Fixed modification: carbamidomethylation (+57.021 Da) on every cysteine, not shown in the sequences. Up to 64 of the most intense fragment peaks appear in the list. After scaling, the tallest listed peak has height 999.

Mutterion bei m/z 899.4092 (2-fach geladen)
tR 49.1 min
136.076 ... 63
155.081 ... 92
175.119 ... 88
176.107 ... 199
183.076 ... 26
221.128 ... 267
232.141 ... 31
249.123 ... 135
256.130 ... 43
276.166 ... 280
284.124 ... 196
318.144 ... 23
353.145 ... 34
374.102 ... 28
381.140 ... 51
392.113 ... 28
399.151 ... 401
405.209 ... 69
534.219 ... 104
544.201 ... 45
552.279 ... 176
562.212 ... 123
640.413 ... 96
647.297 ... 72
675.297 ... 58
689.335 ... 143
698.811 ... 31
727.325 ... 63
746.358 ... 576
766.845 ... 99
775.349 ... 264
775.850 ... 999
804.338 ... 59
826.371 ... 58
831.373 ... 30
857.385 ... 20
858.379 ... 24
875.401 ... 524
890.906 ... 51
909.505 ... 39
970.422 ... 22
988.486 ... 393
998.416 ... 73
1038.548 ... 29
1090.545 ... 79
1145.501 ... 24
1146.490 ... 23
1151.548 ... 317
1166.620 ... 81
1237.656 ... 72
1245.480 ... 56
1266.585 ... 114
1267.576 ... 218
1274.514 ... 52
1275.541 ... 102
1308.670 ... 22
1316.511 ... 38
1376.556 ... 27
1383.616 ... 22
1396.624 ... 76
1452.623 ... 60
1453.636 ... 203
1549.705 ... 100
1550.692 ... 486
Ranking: {"FTPGEDYLEGHFETR": 0.99}
Modifications: none
Chemical formula: C81H112N20O27
Precursor error: +1.8 ppm
Intensity explained: 53%
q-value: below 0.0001
Protein match: Methyltransferase domain-containing protein (SMACR_09004, A0A8S8ZZT5)
Neutral mass: 1796.804 Da
Order not shown by the fragments: F1-T2, P3-E5
Identified fragments: 175.119: y1+, 276.166: y2+, 405.209: y3+, 552.279: y4+, 689.335: y5+, 746.358: y6+, 875.401: y7+, 988.486: y8+, 1151.548: y9+, 1266.585: y10+, 1549.705: y13+, 775.349: y13++, 249.123: b2+, 857.385: y7-H2O+, 858.379: y7-NH3+, 221.128: a2+, 155.081: internal PG, 256.130: internal TPG, 284.124: internal PGE, 399.151: internal PGED, 562.212: internal PGEDY, 675.297: internal PGEDYL, 136.076: Imm-Y

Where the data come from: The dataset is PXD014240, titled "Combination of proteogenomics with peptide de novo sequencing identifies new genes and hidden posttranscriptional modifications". The sample was taken from Sordaria macrospora. Recorded for this sample: strain: R19027 (wild type); genotype: wild type; genome: PRJNA391581; material: mycelium; time: 7 days; medium: BMM liquid medium; method: trypsin digestion, pH 8. Proteins were proteolysed with trypsin.